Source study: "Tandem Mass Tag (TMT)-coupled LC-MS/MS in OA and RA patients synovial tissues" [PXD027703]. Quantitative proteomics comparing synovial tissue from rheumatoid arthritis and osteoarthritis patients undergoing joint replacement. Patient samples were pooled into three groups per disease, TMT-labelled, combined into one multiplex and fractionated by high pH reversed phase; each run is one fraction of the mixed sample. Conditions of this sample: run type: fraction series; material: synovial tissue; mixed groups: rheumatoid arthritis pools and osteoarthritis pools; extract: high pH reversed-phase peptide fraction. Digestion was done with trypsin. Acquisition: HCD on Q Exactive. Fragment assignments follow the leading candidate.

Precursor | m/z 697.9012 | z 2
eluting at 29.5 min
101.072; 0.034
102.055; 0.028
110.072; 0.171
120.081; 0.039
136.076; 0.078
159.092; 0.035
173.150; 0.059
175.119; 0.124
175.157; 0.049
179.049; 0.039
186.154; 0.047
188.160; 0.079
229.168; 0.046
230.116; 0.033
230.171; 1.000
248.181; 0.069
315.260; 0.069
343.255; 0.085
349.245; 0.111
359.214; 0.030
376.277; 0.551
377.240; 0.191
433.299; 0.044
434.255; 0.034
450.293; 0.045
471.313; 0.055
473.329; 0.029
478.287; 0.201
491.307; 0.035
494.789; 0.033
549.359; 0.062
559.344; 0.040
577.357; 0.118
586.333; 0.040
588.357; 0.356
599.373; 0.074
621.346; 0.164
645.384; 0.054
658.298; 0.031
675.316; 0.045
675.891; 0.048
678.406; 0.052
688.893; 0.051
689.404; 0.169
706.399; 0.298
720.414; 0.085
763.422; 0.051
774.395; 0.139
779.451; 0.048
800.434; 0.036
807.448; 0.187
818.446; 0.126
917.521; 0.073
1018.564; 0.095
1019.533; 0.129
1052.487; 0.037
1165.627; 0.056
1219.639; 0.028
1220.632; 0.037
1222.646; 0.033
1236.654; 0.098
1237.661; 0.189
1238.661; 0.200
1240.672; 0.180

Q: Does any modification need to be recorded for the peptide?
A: Yes, record a TMT 6/10/11-plex tag on the N-terminus and a TMT 6/10/11-plex tag on K8.

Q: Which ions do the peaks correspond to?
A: 102.06 = imm(E); 120.08 = imm(F); 230.17 = whole tag; 349.25 = a1; 376.28 = y1; 377.24 = b1; 450.29 = a2; 478.29 = b2; 491.31 = y2; 549.36 = a3; 559.34 = b3-H2O; 577.36 = b3; 588.36 = y3; 678.41 = a4; 688.89 = prec-H2O^2+; 689.40 = y4; 706.40 = b4; 779.45 = a5; 800.43 = y5-H2O; 807.45 = b5; 818.45 = y5; 917.52 = y6; 1018.56 = y7; 1019.53 = b7

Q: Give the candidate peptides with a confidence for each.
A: (+229.16)-FTVETPDK(+229.16)
P(correct): 0.99
Not ruled out: none in contention
Another precursor seems to contribute: (+229.16)-LYDVPANSMR, 2+, precursor 697.87. Ions: 175.12 = y1; 621.35 = b3; 720.41 = b4; 774.40 = y7; 1052.49 = y9